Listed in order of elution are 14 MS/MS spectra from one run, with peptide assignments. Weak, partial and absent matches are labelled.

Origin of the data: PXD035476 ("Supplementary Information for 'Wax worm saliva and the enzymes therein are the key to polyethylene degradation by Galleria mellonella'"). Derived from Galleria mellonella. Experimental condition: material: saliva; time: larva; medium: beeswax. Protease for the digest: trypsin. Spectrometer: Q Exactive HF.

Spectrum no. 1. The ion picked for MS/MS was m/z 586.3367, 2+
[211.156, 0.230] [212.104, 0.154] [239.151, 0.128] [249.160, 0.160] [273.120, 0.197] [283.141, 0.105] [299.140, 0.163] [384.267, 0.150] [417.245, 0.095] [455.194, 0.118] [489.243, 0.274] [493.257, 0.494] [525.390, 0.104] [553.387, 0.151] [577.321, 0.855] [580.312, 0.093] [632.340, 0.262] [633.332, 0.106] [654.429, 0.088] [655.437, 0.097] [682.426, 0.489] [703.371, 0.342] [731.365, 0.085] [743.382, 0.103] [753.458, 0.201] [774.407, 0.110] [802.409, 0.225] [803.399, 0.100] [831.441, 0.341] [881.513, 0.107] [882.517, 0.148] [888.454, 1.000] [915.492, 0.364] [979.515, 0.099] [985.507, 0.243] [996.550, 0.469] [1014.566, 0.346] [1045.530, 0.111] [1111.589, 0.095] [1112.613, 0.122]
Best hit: RVLALEAQDR isolated at M+1 - 0.99
Intensity explained: 49%; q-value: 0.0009; Stretches of unproven order: none
Ion assignments: 489.24 y4; 731.37 y6; 802.41 y7; 915.49 y8; 1014.57 y9; 553.39 b5; 682.43 b6; 753.46 b7; 881.51 b8; 996.55 b9; 273.12 y2-NH3; 239.15 b2-NH3; 979.52 b9-NH3; 525.39 a5; 654.43 a6; 577.32 prec-NH3++; 655.44 a6 isotope; 882.52 b8 isotope

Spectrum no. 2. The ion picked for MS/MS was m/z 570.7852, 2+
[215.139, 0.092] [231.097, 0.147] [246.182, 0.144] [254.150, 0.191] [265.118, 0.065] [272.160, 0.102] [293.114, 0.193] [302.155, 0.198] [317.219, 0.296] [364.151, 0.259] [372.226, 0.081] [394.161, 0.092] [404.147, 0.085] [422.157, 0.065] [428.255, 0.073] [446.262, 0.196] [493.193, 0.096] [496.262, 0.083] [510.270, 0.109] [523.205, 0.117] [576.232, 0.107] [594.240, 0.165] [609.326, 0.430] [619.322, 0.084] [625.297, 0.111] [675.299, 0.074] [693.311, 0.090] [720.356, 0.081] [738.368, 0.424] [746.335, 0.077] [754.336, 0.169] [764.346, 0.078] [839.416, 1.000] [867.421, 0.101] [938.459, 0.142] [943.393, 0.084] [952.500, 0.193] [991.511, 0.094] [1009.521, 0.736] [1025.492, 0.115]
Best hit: MGLTEYQ[Deamidated]AVK - 0.99
Intensity explained: 76%; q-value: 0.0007; Stretches of unproven order: V9-K10
Ion assignments: 246.18 y2; 317.22 y3; 446.26 y4; 609.33 y5; 738.37 y6; 839.42 y7; 952.50 y8; 1009.52 y9; 302.16 b3; 720.36 y6-H2O; 991.51 y9-H2O; 496.26 y9-H2O++; 215.14 int. LT; 231.10 int. TE; 254.15 int. GLT-H2O; 265.12 int. EY-CO; 272.16 int. GLT; 293.11 int. EY; 364.15 int. YQ[Deamidated]A; 394.16 int. TEY; 404.15 int. EYQ[Deamidated]-H2O; 422.16 int. EYQ[Deamidated]; 493.19 int. EYQ[Deamidated]A; 523.21 int. TEYQ[Deamidated]

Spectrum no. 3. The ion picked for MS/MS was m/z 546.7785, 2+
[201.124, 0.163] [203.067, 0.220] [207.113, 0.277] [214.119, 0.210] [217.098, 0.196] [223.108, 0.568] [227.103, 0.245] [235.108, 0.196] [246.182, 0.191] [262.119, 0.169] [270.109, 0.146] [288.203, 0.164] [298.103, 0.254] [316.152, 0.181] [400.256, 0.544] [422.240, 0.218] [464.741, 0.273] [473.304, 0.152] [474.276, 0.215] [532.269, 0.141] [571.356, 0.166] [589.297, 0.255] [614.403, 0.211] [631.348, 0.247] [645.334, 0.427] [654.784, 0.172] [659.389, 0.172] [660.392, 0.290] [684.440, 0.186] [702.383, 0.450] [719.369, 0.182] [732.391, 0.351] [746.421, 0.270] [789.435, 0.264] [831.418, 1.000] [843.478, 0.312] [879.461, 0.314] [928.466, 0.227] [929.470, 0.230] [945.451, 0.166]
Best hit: YPEIDLGER isolated at M+1 - 0.99
Intensity explained: 25%; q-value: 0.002; Stretches of unproven order: L6-R9
Ion assignments: 474.28 y4; 589.30 y5; 702.38 y6; 831.42 y7; 928.47 y8; 464.74 y8++; 929.47 y8 isotope

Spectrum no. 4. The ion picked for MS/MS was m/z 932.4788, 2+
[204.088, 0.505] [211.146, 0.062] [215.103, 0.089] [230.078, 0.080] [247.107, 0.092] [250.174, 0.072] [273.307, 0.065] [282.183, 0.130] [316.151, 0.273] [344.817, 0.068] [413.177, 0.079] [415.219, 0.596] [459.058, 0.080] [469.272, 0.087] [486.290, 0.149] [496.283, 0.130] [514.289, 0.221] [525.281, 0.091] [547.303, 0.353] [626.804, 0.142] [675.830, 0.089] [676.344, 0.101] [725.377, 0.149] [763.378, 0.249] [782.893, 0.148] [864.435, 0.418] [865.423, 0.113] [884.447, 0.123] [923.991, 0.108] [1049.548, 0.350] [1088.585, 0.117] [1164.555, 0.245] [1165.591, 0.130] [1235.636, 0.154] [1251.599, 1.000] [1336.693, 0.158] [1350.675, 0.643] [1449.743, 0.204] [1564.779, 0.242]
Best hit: VSIDVVSDK[Carbamidomethyl]TTDC[Carbamidomethyl]VIR - 0.75; else none of these - 0.25
Ion assignments: 547.30 y4; 763.38 y6; 864.44 y7; 1049.55 y8; 525.28 y8++; 1164.56 y9; 1251.60 y10; 1350.68 y11; 675.83 y11++; 1449.74 y12; 725.38 y12++; 1564.78 y13; 782.89 y13++; 415.22 b4; 514.29 b5; 282.18 b3-H2O; 496.28 b5-H2O; 215.10 int. DV; 316.15 int. SID

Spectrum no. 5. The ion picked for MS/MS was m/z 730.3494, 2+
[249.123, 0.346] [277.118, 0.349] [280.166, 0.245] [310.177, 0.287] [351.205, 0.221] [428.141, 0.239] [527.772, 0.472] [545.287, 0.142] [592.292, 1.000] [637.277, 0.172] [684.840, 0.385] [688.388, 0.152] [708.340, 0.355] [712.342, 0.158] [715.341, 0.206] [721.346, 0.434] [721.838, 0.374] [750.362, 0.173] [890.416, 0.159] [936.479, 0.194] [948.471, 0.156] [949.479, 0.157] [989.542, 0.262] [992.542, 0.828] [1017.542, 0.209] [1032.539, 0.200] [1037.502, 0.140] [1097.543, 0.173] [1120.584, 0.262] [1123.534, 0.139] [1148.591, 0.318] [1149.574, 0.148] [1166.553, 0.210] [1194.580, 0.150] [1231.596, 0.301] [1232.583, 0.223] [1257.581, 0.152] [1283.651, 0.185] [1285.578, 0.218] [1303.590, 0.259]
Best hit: unidentified

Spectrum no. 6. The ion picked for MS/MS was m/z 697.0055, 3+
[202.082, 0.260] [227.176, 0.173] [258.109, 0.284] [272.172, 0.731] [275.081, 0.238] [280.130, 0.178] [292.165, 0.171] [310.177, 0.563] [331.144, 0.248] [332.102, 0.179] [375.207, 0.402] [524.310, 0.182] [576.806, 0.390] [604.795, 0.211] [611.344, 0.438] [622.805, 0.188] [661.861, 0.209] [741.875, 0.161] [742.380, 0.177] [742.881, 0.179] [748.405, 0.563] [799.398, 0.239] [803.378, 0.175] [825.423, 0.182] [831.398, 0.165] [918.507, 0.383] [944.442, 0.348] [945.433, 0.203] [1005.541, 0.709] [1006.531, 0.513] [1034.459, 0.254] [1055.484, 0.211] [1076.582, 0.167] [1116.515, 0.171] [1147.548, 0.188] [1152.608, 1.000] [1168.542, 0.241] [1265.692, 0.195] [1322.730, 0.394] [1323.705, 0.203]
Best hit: STSNTNC[Carbamidomethyl]GIFSGIHSTIYK isolated at M+2 - 0.95
Intensity explained: 54%; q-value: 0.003; Stretches of unproven order: S1-N6, G12-I13, T16-I17, Y18-K19
Ion assignments: 310.18 y2; 524.31 y4; 611.34 y5; 748.41 y6; 918.51 y8; 1005.54 y9; 1152.61 y10; 576.81 y10++; 1265.69 y11; 661.86 y12++; 741.88 y13++; 292.17 y2-H2O; 258.11 b3-H2O; 202.08 int. SN; 275.08 int. NC[Carbamidomethyl]; 331.14 int. C[Carbamidomethyl]GI; 332.10 int. NC[Carbamidomethyl]G; 742.38 y13++ isotope; 742.88 y13++ 2nd isotope

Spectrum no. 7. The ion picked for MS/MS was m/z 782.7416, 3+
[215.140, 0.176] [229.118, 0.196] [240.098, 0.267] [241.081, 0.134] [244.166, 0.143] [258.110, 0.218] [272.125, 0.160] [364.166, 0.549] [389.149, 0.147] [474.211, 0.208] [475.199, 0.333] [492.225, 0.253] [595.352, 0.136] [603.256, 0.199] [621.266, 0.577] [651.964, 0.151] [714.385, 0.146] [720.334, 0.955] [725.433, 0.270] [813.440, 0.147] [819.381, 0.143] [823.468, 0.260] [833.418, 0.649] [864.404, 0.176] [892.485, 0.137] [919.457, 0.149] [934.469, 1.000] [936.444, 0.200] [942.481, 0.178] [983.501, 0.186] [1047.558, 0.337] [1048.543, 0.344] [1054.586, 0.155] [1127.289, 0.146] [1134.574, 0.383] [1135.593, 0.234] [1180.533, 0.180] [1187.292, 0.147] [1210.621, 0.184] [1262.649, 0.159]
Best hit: LKN[Deamidated]NVGSVEAAQSLTLVEQC[Carbamidomethyl]GK - 0.40; else LKNN[Deamidated]VGSVEAAQSLTLVEQC[Carbamidomethyl]GK - 0.40; else none of these - 0.20
The site of the modification is ambiguous.
Ion assignments under the best match: 364.17 y3; 492.23 y4; 621.27 y5; 720.33 y6; 833.42 y7; 934.47 y8; 1047.56 y9; 1134.57 y10; 1262.65 y11; 714.39 b7; 813.44 b8; 942.48 b9; 474.21 y4-H2O; 475.20 y4-NH3; 603.26 y5-H2O; 983.50 b19-NH3++; 215.14 int. LT; 229.12 int. VE; 240.10 int. EQ-H2O; 258.11 int. EQ; 272.13 int. EAA

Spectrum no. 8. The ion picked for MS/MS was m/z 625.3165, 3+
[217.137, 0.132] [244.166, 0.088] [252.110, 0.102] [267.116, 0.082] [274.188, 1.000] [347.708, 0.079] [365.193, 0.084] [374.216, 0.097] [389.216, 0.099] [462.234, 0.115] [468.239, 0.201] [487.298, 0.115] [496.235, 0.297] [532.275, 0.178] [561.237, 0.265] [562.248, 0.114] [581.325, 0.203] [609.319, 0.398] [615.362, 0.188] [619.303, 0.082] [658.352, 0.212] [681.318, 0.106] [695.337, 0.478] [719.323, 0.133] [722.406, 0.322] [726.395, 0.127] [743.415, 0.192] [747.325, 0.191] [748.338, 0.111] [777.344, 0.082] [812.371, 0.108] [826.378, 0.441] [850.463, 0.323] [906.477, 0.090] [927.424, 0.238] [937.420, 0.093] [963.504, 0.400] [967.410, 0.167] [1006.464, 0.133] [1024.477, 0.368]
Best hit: LMNHILQPTMYE[Methyl]DVR - 0.90
Intensity explained: 61%; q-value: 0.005; Stretches of unproven order: L1-H4, V14-R15
Ion assignments: 274.19 y2; 389.22 y3; 532.28 y4; 695.34 y5; 826.38 y6; 927.42 y7; 1024.48 y8; 496.24 b4; 609.32 b5; 722.41 b6; 850.46 b7; 1006.46 y8-H2O; 217.14 a2; 468.24 a4; 581.33 a5; 252.11 int. NH; 365.19 int. NHI

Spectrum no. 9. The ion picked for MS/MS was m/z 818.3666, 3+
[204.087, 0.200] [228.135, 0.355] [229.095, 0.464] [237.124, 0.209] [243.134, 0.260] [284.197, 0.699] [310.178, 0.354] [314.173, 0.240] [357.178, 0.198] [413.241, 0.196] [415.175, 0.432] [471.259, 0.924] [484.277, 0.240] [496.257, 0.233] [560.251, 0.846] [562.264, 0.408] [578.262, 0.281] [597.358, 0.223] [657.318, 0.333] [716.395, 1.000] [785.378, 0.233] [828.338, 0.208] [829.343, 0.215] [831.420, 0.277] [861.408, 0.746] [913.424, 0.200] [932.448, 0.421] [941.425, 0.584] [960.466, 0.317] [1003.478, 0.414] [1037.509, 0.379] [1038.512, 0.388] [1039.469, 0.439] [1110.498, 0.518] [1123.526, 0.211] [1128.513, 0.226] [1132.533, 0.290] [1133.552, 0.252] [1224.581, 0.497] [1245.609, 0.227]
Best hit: NNWAMDPSGGQK[Carbamidomethyl]AQDNWWYK - 0.35; else none of these - 0.65
Ion assignments: 310.18 y2; 496.26 y3; 1039.47 y7; 1110.50 y8; 861.41 y14++; 229.10 b2; 415.18 b3; 829.34 b7

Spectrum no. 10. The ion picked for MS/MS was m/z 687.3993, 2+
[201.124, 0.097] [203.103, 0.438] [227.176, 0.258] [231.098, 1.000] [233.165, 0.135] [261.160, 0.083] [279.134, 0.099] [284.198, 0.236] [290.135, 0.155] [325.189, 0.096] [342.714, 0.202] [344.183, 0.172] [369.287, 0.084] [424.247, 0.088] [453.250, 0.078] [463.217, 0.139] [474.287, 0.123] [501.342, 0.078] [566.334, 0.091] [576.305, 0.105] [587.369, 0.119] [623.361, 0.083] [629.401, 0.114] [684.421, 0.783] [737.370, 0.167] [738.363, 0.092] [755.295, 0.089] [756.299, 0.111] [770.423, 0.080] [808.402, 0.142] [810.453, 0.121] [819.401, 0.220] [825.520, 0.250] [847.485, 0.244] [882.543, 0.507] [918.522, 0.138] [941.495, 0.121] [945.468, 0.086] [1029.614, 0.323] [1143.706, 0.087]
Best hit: TEIFGPVQQIIK isolated at M+1 - 0.99
Intensity explained: 41%; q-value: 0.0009; Stretches of unproven order: T1-E2, P6-V7, Q9-K12
Ion assignments: 501.34 y4; 629.40 y5; 825.52 y7; 882.54 y8; 1029.61 y9; 231.10 b2; 344.18 b3; 203.10 a2; 325.19 int. PVQ; 453.25 int. PVQQ; 566.33 int. PVQQI

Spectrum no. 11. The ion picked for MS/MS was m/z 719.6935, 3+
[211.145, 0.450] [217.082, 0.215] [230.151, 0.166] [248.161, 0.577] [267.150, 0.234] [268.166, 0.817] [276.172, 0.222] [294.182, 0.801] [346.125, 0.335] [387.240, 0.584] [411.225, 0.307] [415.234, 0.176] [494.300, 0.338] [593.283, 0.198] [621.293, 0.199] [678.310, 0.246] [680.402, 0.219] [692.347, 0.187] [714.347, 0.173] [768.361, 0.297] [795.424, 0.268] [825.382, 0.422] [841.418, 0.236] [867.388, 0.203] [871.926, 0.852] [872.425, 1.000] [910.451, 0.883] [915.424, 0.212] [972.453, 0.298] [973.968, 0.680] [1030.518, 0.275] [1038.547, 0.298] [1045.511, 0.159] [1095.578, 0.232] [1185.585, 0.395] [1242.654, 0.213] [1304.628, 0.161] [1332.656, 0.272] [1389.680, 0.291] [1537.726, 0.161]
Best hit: KSEEFFFFK[Carbamidomethyl]DDSVSLFK - 0.45; else K[Carbamidomethyl]SEEFFFFKDDSVSLFK - 0.15; else [Carbamidomethyl]-KSEEFFFFKDDSVSLFK - 0.05; else none of these - 0.35
The site of the modification is ambiguous.
Ion assignments under the best match: 294.18 y2; 494.30 y4; 680.40 y6; 795.42 y7; 910.45 y8; 1095.58 y9; 1242.65 y10; 1389.68 y11; 621.29 b5; 768.36 b6; 915.42 b7; 276.17 y2-H2O; 867.39 b14-NH3++; 346.13 int. SEE

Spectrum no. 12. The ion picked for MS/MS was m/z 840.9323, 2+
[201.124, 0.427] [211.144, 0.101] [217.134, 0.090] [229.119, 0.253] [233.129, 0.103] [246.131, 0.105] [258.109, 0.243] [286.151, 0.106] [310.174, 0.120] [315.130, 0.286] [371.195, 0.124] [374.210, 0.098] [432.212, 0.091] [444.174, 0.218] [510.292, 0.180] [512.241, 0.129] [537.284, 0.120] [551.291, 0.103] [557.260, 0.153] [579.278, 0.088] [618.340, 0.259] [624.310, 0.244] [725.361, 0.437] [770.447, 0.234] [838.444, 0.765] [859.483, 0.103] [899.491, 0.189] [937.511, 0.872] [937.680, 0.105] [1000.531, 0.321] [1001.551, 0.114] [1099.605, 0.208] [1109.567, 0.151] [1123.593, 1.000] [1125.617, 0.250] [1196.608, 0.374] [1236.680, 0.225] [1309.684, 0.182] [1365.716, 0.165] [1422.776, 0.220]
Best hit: GEQELWVLTSSFQR isolated at M+1 - 0.90
Intensity explained: 52%; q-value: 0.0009; Stretches of unproven order: G1-Q3, S11-R14
Ion assignments: 537.28 y4; 624.31 y5; 725.36 y6; 838.44 y7; 937.51 y8; 1123.59 y9; 1236.68 y10; 1365.72 y11; 315.13 b3; 444.17 b4; 557.26 b5; 286.15 y2-NH3; 258.11 int. EQ; 371.20 int. QEL

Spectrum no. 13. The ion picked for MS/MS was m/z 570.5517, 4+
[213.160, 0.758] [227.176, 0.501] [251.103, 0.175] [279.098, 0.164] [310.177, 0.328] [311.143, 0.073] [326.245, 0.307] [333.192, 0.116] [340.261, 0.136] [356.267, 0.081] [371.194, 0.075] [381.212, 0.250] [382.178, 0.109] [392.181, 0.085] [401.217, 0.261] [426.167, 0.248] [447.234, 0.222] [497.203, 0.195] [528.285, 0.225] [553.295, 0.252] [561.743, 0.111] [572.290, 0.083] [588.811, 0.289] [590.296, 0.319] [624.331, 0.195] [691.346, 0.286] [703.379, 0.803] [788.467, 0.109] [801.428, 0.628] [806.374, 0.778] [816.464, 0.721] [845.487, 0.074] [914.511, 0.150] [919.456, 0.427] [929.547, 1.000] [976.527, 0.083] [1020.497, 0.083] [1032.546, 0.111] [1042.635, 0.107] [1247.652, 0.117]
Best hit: KVKPTAYGMEAALIDYFAYK - 0.99
Intensity explained: 38%; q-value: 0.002; Stretches of unproven order: K1-K3, P4-Y7, Y19-K20
Ion assignments: 310.18 y2; 381.21 y3; 528.29 y4; 691.35 y5; 806.37 y6; 919.46 y7; 1032.55 y8; 356.27 b3; 788.47 b7; 845.49 b8; 976.53 b9; 553.30 b10++; 588.81 b11++; 1247.65 b12; 624.33 b12++; 382.18 int. YFA; 392.18 int. IDY; 426.17 int. DYF; 497.20 int. DYFA

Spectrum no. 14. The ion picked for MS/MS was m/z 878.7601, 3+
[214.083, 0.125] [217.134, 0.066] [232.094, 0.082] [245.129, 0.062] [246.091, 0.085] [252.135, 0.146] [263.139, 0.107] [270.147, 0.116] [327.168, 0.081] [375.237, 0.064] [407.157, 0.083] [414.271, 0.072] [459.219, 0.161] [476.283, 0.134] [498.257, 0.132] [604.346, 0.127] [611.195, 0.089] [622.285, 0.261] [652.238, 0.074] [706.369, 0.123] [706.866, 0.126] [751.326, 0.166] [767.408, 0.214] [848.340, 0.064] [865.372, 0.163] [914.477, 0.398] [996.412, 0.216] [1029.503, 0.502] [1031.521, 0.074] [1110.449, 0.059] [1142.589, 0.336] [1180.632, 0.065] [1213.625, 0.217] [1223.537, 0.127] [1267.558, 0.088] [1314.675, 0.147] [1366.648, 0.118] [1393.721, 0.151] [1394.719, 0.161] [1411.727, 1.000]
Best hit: [Carbamidomethyl]-SSINYENMNIPTALDFYQTSLR - 0.75; else none of these - 0.25
Ion assignments: 375.24 y3; 476.28 y4; 604.35 y5; 767.41 y6; 914.48 y7; 1029.50 y8; 1142.59 y9; 1213.63 y10; 1314.68 y11; 1411.73 y12; 706.37 y12++; 232.09 b2; 459.22 b4; 622.29 b5; 751.33 b6; 865.37 b7; 996.41 b8; 1110.45 b9; 1223.54 b10; 1393.72 y12-H2O; 214.08 b2-H2O; 327.17 b3-H2O; 848.34 b7-NH3; 246.09 int. NM; 252.14 int. PTA-H2O; 270.15 int. PTA; 407.16 int. NYE; 498.26 int. PTALD; 706.87 y12++ isotope; 1394.72 y12-H2O isotope